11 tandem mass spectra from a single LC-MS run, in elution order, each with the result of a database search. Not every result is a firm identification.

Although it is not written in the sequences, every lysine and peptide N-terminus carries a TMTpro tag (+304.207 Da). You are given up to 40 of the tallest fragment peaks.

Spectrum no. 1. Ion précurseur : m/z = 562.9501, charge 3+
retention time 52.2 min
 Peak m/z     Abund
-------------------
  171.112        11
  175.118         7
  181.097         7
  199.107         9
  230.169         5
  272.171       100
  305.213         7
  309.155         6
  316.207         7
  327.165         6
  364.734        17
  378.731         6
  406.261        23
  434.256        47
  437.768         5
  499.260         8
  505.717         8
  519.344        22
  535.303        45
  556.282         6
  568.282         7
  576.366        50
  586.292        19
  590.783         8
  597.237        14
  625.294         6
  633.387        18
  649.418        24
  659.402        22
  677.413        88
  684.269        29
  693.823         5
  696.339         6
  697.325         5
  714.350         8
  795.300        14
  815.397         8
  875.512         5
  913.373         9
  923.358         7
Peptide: TLGTPTQSGST[+79.9663]PR [probable, 90%]; TLGTPTQSGS[+79.9663]TPR [unlikely, 10%]
Modifications: phosphorylation on T11
Mass error: -1.5 ppm
Bonds covered: 10 of 12
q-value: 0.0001
Observed mass: 1685.828 Da
Ions assigned, taking the likeliest candidate: {"171.112": "internal LG", "175.118": "y1", "181.097": "internal TP-H2O", "199.107": "internal TP", "272.171": "y2", "305.213": "intact tag", "309.155": "internal PTQ-H2O", "327.165": "internal PTQ", "406.261": "b1", "499.260": "y5-H3PO4", "505.717": "y9++", "519.344": "b2", "576.366": "b3", "586.292": "y6-H3PO4", "597.237": "y5", "649.418": "a4", "659.402": "b4-H2O", "677.413": "b4", "684.269": "y6", "714.350": "y7-H3PO4", "795.300": "y7-NH3", "815.397": "y8-H3PO4", "875.512": "b6", "913.373": "y8"}

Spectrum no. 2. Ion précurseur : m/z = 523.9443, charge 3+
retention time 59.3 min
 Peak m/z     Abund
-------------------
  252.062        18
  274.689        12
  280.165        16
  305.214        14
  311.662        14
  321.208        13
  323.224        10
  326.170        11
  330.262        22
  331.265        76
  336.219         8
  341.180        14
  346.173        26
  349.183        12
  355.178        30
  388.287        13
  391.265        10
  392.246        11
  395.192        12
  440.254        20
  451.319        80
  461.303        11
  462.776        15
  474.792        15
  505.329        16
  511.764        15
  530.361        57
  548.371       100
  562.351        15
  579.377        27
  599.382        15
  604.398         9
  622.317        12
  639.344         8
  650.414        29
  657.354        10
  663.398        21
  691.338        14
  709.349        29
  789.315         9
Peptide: SM[+15.9949]T[+79.9663]SLAQK [likely, 70%]; SM[+15.9949]TS[+79.9663]LAQK [unlikely, 20%]; S[+79.9663]M[+15.9949]TSLAQK [unlikely, 10%]
Observed mass: 1568.811 Da
Ions assigned, taking the likeliest candidate: {"305.214": "intact tag", "392.246": "b1", "451.319": "y1", "562.351": "y2-NH3", "579.377": "y2", "622.317": "b3-H3PO4", "650.414": "y3", "709.349": "b4-H3PO4", "789.315": "b4-H2O"}

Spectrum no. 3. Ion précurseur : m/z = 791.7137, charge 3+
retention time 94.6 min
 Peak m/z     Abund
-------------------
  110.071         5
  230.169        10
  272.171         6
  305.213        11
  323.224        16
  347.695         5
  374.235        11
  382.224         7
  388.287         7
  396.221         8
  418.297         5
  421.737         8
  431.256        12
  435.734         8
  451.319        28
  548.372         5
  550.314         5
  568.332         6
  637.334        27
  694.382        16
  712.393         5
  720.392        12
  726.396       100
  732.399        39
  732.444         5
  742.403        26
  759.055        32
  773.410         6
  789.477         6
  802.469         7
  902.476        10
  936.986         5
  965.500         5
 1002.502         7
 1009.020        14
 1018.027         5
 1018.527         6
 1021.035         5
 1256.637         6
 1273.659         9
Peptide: S[+79.9663]GPPS[+79.9663]PLPTATSFSGPRPR [probable, 90%]
Modifications: phosphorylation on S1 and phosphorylation on S5
Mass error: -2.5 ppm
Bonds covered: 3 of 18
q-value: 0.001
Observed mass: 2372.119 Da
Ions assigned: {"272.171": "y2", "305.213": "intact tag", "431.256": "b2-H3PO4", "637.334": "y12++", "742.403": "y14++", "759.055": "prec-H3PO4+++", "902.476": "y18-H3PO4++", "1002.502": "b7-H3PO4", "1256.637": "y12-NH3", "1273.659": "y12"}

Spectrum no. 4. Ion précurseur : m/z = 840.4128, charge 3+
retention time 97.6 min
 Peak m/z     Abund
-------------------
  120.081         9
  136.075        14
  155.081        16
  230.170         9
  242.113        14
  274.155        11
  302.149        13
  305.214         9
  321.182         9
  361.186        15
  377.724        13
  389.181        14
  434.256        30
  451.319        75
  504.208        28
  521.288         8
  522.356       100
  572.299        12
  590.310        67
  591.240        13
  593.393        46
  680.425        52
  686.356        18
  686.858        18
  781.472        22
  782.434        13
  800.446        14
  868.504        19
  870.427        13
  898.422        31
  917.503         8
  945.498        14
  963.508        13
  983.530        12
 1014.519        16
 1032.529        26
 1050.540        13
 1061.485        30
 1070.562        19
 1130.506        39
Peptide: ESS[+79.9663]PLYSPGFSDSTSAAK [confident, 98%]
Modifications: phosphorylation on S3
Mass error: +1.6 ppm
Bonds covered: 13 of 17
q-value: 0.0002
Observed mass: 2518.217 Da
Ions assigned: {"120.081": "imm F", "136.075": "imm Y", "155.081": "internal PG", "242.113": "internal SPG", "302.149": "internal PGF", "305.214": "intact tag", "389.181": "internal SPGF", "434.256": "b1", "451.319": "y1", "504.208": "internal PGFSD", "521.288": "b2", "522.356": "y2", "590.310": "b3-H3PO4", "591.240": "internal PGFSDS", "593.393": "y3", "680.425": "y4", "686.356": "y11++", "686.858": "y11++ isotope", "781.472": "y5", "800.446": "b5-H3PO4", "868.504": "y6", "870.427": "a5", "898.422": "b5", "963.508": "b6-H3PO4", "983.530": "y7", "1050.540": "b7-H3PO4", "1061.485": "b6", "1070.562": "y8", "1130.506": "b7-H2O"}

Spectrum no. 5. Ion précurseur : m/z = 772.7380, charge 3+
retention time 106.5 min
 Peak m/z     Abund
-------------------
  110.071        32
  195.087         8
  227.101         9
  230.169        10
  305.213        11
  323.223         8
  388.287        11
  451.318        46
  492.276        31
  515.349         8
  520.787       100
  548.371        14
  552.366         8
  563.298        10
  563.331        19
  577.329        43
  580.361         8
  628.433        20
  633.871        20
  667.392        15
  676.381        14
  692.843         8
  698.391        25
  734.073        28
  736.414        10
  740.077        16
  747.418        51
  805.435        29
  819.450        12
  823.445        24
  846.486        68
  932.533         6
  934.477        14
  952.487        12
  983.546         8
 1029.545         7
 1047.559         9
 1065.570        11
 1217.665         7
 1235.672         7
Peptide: EELAVHGLLESS[+79.9663]SEK [probable, 90%]; EELAVHGLLES[+79.9663]SSEK [unlikely, 5%]
Modifications: phosphorylation on S12
Mass error: +0.6 ppm
Bonds covered: 12 of 14
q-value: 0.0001
Observed mass: 2315.192 Da
Ions assigned, taking the likeliest candidate: {"110.071": "imm H", "195.087": "internal HG", "305.213": "intact tag", "451.318": "y1", "492.276": "b6++", "520.787": "b7++", "563.298": "b2", "563.331": "y2-NH3", "577.329": "b8++", "580.361": "y2", "633.871": "b9++", "667.392": "y3", "676.381": "b3", "698.391": "b10++", "736.414": "y4-H3PO4", "740.077": "prec-H3PO4+++", "747.418": "b4", "823.445": "y5-H3PO4", "846.486": "b5", "952.487": "y6-H3PO4", "983.546": "b6", "1065.570": "y7-H3PO4", "1235.672": "y9-H3PO4"}

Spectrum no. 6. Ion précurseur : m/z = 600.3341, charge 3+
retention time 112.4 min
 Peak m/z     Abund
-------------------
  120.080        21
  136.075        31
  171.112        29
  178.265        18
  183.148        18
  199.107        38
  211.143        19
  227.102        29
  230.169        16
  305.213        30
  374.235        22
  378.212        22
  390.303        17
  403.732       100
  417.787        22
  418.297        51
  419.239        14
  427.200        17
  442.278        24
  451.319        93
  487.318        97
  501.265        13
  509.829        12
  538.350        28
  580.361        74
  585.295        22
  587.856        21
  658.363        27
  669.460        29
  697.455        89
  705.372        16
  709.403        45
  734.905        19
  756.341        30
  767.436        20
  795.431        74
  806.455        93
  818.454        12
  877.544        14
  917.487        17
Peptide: S[+79.9663]LPLPTPEEK [confident, 99%]
Modifications: phosphorylation on S1
Mass error: +1.7 ppm
Bonds covered: 6 of 9
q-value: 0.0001
Observed mass: 1797.980 Da
Ions assigned: {"171.112": "internal PT-CO", "183.148": "internal LP-CO", "199.107": "internal PT", "211.143": "internal LP", "227.102": "internal PE", "305.213": "intact tag", "403.732": "y4++", "451.319": "y1", "487.318": "b2-H3PO4", "580.361": "y2", "585.295": "b2", "697.455": "b4-H3PO4", "709.403": "y3", "767.436": "a4", "795.431": "b4", "806.455": "y4"}

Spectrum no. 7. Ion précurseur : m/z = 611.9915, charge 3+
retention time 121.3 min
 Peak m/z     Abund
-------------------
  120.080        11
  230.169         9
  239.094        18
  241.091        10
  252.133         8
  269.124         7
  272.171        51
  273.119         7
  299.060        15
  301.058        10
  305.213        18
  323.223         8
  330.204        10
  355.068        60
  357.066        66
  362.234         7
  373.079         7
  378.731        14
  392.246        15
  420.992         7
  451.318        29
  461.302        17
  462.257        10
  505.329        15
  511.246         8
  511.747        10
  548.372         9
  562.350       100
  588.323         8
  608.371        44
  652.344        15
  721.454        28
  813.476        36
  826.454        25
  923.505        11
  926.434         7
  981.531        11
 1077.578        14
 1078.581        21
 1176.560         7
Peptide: SLGPPGPPFNIT[+79.9663]PR [probable, 95%]
Modifications: phosphorylation on T12
Mass error: +0.9 ppm
Bonds covered: 5 of 13
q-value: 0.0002
Observed mass: 1832.953 Da
Ions assigned: {"120.080": "imm F", "252.133": "internal GPP", "272.171": "y2", "305.213": "intact tag", "392.246": "b1", "462.257": "y8-H3PO4++", "505.329": "b2", "511.246": "y8++", "511.747": "y8++ isotope", "562.350": "b3", "813.476": "b6", "826.454": "y7-H3PO4", "923.505": "y8-H3PO4", "1077.578": "y10-H3PO4"}

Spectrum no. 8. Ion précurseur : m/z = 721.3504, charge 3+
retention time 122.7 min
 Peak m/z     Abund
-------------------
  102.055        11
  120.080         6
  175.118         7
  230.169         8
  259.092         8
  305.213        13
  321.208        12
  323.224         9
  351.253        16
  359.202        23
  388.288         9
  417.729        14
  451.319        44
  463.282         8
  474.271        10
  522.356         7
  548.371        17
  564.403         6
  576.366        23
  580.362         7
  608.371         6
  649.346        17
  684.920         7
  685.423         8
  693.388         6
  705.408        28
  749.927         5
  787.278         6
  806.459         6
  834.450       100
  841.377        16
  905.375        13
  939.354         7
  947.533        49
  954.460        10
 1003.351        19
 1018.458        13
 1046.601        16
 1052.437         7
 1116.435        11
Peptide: TGLEELVLSEM[+15.9949]NS[+79.9663]PSR [probable, 95%]
Modifications: oxidation on M11 and phosphorylation on S13
Mass error: -0.2 ppm
Bonds covered: 10 of 15
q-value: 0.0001
Observed mass: 2161.029 Da
Ions assigned: {"102.055": "imm E", "175.118": "y1", "259.092": "internal EE", "305.213": "intact tag", "359.202": "y3", "463.282": "b2", "548.371": "a3", "576.366": "b3", "705.408": "b4", "787.278": "y6", "806.459": "a5", "834.450": "b5", "841.377": "y14-H2O++", "905.375": "y8-H3PO4", "939.354": "y8-CH4SO", "947.533": "b6", "1003.351": "y8", "1018.458": "y9-H3PO4", "1046.601": "b7", "1052.437": "y9-CH4SO", "1116.435": "y9"}

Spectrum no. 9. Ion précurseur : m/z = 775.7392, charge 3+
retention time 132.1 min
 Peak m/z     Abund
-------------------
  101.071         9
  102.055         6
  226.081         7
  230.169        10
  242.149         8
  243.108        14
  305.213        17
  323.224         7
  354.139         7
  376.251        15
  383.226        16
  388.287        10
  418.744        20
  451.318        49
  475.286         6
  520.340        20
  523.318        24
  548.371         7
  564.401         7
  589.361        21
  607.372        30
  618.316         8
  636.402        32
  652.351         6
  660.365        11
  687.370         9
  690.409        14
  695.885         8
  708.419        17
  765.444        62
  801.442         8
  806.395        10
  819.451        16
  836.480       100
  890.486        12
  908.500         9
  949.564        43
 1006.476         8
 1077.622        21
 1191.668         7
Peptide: AFLEALQNQAETSS[+79.9663]K [confident, 99%]
Modifications: phosphorylation on S14
Mass error: +2.0 ppm
Bonds covered: 12 of 14
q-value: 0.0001
Observed mass: 2324.196 Da
Ions assigned: {"101.071": "imm Q", "102.055": "imm E", "242.149": "internal LQ", "243.108": "internal QN", "305.213": "intact tag", "376.251": "b1", "451.318": "y1", "520.340": "y2-H3PO4", "523.318": "b2", "607.372": "y3-H3PO4", "618.316": "y2", "636.402": "b3", "708.419": "y4-H3PO4", "765.444": "b4", "806.395": "y4", "836.480": "b5", "908.500": "y6-H3PO4", "949.564": "b6", "1006.476": "y6", "1077.622": "b7", "1191.668": "b8"}

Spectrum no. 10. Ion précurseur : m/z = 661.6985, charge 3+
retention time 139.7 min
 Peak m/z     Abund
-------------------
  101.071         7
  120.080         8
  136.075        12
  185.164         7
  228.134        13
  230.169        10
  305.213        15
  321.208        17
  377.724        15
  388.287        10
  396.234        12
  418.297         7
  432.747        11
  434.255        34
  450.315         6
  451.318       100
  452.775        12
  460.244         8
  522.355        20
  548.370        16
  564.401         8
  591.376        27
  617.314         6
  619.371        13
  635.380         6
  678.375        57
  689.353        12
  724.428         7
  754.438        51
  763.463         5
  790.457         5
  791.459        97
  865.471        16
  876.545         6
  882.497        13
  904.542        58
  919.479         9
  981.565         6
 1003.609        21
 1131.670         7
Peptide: EPFLLVQYS[+79.9663]AK [confident, 99%]
Modifications: phosphorylation on S9
Mass error: -1.9 ppm
Bonds covered: 9 of 10
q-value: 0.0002
Observed mass: 1982.074 Da
Ions assigned: {"101.071": "imm Q", "120.080": "imm F", "136.075": "imm Y", "228.134": "internal VQ", "305.213": "intact tag", "377.724": "y4-H3PO4++", "434.255": "b1", "451.318": "y1", "522.355": "y2", "591.376": "y3-H3PO4", "678.375": "b3", "689.353": "y3", "754.438": "y4-H3PO4", "763.463": "a4", "791.459": "b4", "876.545": "a5", "882.497": "y5-H3PO4", "904.542": "b5", "981.565": "y6-H3PO4", "1003.609": "b6", "1131.670": "b7"}

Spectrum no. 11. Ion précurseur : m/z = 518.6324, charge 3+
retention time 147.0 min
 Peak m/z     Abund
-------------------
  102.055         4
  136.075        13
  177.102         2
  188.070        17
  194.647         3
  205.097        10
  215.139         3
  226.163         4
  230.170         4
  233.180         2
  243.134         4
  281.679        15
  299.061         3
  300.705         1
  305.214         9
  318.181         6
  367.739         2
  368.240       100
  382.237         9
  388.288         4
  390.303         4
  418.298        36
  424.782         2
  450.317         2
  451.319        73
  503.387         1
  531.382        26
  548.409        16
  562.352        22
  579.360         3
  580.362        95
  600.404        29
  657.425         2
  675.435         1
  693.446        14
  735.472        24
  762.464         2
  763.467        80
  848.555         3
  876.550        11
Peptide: LLS[+79.9663]YLEK [possible, 45%]; ILS[+79.9663]YLEK [possible, 45%]; LIS[+79.9663]YLEK [unlikely, 5%]; IIS[+79.9663]YLEK [unlikely, 5%]
Observed mass: 1552.875 Da
Ions assigned, taking the likeliest candidate: {"102.055": "imm E", "136.075": "imm Y", "215.139": "internal LE-CO", "226.163": "y1++", "243.134": "internal LE", "281.679": "y2-H2O++", "305.214": "intact tag", "390.303": "a1", "418.298": "b1", "451.319": "y1", "503.387": "a2", "531.382": "b2", "562.352": "y2-H2O", "580.362": "y2", "600.404": "b3-H3PO4", "675.435": "y3-H2O", "693.446": "y3", "763.467": "b4-H3PO4", "876.550": "b5-H3PO4"}

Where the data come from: Sample details: fraction: 1. The protease used was trypsin. The spectra were recorded with HCD fragmentation.